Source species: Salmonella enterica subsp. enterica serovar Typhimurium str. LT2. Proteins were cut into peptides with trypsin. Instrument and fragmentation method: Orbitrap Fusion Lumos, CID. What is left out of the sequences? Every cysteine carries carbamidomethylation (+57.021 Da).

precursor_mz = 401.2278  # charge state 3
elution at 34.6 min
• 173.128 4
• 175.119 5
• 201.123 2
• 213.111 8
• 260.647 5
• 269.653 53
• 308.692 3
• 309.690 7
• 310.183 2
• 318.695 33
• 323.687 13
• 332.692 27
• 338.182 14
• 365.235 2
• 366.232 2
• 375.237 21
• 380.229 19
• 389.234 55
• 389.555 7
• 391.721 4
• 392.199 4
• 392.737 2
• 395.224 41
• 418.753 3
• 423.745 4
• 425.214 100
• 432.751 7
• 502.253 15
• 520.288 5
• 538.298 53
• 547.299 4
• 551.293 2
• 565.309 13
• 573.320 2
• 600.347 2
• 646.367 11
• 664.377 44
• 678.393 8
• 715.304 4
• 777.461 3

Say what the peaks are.
175.119	y1 +R
338.182	y2 +Y
425.214	y3 +S
213.111	y3^2+
538.298	y4 +L
269.653	y4^2+
565.309	b6
664.377	b7 +V
332.692	b7^2+
777.461	b8 +L
389.234	b8^2+
432.751	b9^2+ +S
520.288	y4-H2O
260.647	y4-H2O^2+
310.183	y5-H2O^2+
547.299	b6-H2O
646.367	b7-H2O
323.687	b7-H2O^2+
380.229	b8-H2O^2+
423.745	b9-H2O^2+
395.224	precursor-H2O^3+
173.128	LS-CO internal
201.123	LS internal

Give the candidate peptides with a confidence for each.
VLHAGSVLSYR 99%

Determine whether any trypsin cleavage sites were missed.
No missed sites.